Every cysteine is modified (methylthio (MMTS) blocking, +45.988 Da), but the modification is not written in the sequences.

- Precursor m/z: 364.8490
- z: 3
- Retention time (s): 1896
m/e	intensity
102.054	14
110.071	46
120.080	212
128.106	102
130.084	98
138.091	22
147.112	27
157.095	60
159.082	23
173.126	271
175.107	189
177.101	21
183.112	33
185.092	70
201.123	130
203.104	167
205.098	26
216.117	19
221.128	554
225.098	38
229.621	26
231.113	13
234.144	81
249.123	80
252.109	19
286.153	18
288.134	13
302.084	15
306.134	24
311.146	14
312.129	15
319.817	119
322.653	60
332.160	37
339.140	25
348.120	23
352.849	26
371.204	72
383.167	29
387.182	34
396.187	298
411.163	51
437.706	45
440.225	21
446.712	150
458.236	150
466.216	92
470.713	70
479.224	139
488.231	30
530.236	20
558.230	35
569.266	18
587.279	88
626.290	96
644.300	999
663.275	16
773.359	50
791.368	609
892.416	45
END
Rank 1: VTTFGESHSK (0.99)
Mods: none
Elemental formula: C47H73N13O17
Calculated mass: 1091.5247 Da
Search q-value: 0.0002
Residues the ladder does not order: V1-T2
Peak labels: 147.112 (y1); 234.144 (y2); 371.204 (y3); 458.236 (y4); 229.621 (y4++); 587.279 (y5); 644.300 (y6); 322.653 (y6++); 791.368 (y7); 396.187 (y7++); 892.416 (y8); 446.712 (y8++); 201.123 (b2); 130.084 (y1-NH3); 177.101 (y3-H2O++); 440.225 (y4-H2O); 569.266 (y5-H2O); 626.290 (y6-H2O); 773.359 (y7-H2O); 387.182 (y7-H2O++); 437.706 (y8-H2O++); 488.231 (y9-H2O++); 183.112 (b2-H2O); 173.126 (a2); 175.107 (internal-TT-CO); 185.092 (internal-TT-H2O); 203.104 (internal-TT); 205.098 (internal-FG); 221.128 (internal-TF-CO); 225.098 (internal-SH); 231.113 (internal-TF-H2O); 249.123 (internal-TF); 312.129 (internal-SHS); 411.163 (internal-GESH); 102.054 (Imm-E); 110.071 (Imm-H); 120.080 (Imm-F)

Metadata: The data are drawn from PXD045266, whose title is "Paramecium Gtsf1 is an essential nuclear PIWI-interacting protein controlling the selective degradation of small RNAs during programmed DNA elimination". The sample was prepared from Paramecium triaurelia. The sample: strain: 51; material: whole cells; time: about 1.5 h before onset of autogamy; extract: anti-FLAG immunoprecipitation. The digest was prepared with trypsin. What were the spectra measured on? LTQ Orbitrap Elite.